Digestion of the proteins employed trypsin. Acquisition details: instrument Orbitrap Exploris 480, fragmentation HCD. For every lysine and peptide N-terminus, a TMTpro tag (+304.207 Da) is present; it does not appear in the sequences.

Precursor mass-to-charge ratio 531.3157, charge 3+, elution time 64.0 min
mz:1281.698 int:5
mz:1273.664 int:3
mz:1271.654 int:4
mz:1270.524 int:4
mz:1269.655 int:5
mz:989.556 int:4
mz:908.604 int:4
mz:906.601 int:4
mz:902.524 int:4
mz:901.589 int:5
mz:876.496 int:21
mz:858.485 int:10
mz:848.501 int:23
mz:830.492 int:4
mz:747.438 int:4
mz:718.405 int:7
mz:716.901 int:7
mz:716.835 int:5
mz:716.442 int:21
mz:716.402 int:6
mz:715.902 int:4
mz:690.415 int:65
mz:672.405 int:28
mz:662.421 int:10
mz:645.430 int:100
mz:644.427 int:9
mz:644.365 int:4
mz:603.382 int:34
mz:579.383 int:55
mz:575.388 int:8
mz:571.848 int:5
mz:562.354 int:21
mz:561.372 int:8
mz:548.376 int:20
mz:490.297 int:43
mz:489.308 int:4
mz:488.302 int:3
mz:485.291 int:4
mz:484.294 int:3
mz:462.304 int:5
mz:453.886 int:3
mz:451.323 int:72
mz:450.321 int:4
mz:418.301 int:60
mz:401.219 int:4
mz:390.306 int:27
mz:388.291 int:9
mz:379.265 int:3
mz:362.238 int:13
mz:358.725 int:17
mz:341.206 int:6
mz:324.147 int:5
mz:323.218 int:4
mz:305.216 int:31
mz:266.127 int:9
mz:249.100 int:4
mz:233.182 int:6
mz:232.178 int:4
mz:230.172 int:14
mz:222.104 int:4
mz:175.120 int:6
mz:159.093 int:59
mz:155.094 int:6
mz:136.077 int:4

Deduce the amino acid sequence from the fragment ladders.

Precursor m/z 531.3157, charge 3+, neutral mass 1590.925 Da.

y series read C-terminus first; origin at water plus a proton (19.018):
y1 451.323: +432.305 = K(+304.21)
y2 579.383: +128.060 = Q
y3 716.442: +137.059 = H
y4 902.524: +186.082 = W
y5 989.556: +87.032 = S
From the last y ion to the whole peptide (MH+): 602.38 = unidentified residues

Reading from the N-terminal end, the b series starts at a proton (1.007):
b1 362.238: +361.231 = G with the terminal +304.21
b2 490.297: +128.059 = Q
b3 603.382: +113.085 = L/I
b4 690.415: +87.033 = S
b5 876.496: +186.081 = W
Difference between MH+ less water and the last b ion: 697.43 = unidentified residues

The match is the peptide GQLSWHQK. Its calculated mass is 1590.913 Da. The steps do not tell L from I, so the letters chosen there are not shown by the ladders.

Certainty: 99%
Fragment matches: {"y1 +K": 451.323, "y2 +Q": 579.383, "y3 +H": 716.442, "y3²⁺": 358.725, "y4 +W": 902.524, "y5 +S": 989.556, "b1 +G": 362.238, "b2 +Q": 490.297, "b3 +L": 603.382, "b4 +S": 690.415, "b5 +W": 876.496, "y2-H2O": 561.372, "y2-NH3": 562.354, "b4-H2O": 672.405, "b5-H2O": 858.485, "a2": 462.304, "a3": 575.388, "a4": 662.421, "a5": 848.501, "internal-HQ": 266.127, "internal-WH": 324.147, "imm(W)": 159.093, "intact tag": 305.216}